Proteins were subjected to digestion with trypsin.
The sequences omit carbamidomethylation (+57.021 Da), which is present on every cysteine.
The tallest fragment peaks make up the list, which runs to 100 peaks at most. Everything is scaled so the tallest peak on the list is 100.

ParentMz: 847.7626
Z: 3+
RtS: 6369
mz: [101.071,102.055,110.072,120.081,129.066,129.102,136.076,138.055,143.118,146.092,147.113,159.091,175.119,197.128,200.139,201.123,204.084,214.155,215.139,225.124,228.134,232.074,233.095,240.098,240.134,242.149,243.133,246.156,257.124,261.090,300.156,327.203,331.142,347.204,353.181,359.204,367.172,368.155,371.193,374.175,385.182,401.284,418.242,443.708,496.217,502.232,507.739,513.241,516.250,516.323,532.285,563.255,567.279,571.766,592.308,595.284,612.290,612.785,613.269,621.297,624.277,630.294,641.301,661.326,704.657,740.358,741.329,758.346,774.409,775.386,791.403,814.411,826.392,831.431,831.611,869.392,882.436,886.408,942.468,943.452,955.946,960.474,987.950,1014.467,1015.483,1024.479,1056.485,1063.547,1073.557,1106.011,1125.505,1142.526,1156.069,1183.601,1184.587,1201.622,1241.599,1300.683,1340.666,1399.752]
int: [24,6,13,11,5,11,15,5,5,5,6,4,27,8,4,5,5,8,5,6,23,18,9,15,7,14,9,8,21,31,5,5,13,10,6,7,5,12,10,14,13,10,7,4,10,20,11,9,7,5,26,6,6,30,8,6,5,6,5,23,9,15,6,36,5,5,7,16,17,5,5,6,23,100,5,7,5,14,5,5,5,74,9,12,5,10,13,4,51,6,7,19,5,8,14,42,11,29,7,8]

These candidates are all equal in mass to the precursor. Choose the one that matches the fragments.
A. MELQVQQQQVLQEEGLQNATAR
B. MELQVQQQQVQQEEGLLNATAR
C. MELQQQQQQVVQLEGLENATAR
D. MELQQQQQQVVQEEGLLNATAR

Best fit: C
Per candidate, the matched b and y ions number 8 for A, 11 for B, 23 for C and 19 for D.

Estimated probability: 0.99
Fragment assignments: 101.071 = imm. Q, 102.055 = imm. E, 175.119 = y_1, 200.139 = int QV-28, 214.155 = int LQ-28, 215.139 = int EL-28, 225.124 = int EL-18, 228.134 = int QV, 233.095 = a_2, 242.149 = int LQ, 243.133 = int EL, 246.156 = y_2, 257.124 = int QQ, 261.090 = b_2, 300.156 = int LEG, 327.203 = int QVV, 347.204 = y_3, 353.181 = int ELQ-18, 371.193 = int ELQ, 374.175 = b_3, 385.182 = int QQQ, 418.242 = y_4, 502.232 = b_4, 513.241 = int QQQQ, 532.285 = y_5, 592.308 = y_11-18(2+), 613.269 = b_5-17, 630.294 = b_5, 661.326 = y_6, 741.329 = b_6-17, 758.346 = b_6, 774.409 = y_7, 814.411 = y_8-17, 831.431 = y_8, 886.408 = b_7, 942.468 = y_9-18, 943.452 = y_9-17, 960.474 = y_9, 1014.467 = b_8, 1073.557 = y_10, 1125.505 = b_9-17, 1142.526 = b_9, 1183.601 = y_11-18, 1184.587 = y_11-17, 1201.622 = y_11, 1241.599 = b_10, 1300.683 = y_12, 1340.666 = b_11, 1399.752 = y_13